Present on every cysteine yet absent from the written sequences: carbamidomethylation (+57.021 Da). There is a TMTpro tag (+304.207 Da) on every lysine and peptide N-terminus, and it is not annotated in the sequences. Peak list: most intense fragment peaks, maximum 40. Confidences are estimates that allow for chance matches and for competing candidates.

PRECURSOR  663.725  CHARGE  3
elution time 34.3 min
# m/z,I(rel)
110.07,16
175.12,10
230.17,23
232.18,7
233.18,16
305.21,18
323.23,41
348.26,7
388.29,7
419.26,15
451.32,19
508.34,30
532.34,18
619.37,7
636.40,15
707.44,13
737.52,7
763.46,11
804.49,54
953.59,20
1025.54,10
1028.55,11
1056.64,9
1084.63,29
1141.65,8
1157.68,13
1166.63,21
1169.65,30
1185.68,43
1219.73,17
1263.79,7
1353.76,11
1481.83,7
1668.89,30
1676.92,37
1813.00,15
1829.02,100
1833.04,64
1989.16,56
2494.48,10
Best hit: KSEMTPAQGK (99%)
Calculated mass: 1988.1546 Da
Bonds covered: 8 of 9
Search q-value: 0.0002
Protein's organism: Rattus norvegicus
Stretches of unproven order: S2-E3
Peaks accounted for: 305.21 is whole tag; 451.32 is y1; 508.34 is y2; 619.37 is y3-NH3; 636.40 is y3; 707.44 is y4; 737.52 is b1; 804.49 is y5; 953.59 is b3; 1056.64 is a4; 1084.63 is b4; 1157.68 is a5; 1185.68 is b5; 1353.76 is b7; 1481.83 is b8; 1989.16 is precursor

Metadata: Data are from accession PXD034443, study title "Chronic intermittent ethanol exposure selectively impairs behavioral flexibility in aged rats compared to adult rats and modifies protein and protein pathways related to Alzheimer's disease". Material from Rattus norvegicus was analysed. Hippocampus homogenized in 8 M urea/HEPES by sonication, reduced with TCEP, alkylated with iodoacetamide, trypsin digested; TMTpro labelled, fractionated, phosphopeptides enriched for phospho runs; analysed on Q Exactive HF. Sample conditions: material: hippocampus; time: aged (70 weeks old at start); tmt mix: ethanol gavage and water gavage rats; fraction: 10. Proteolytic enzyme: trypsin. The measurements were made on Q Exactive HF.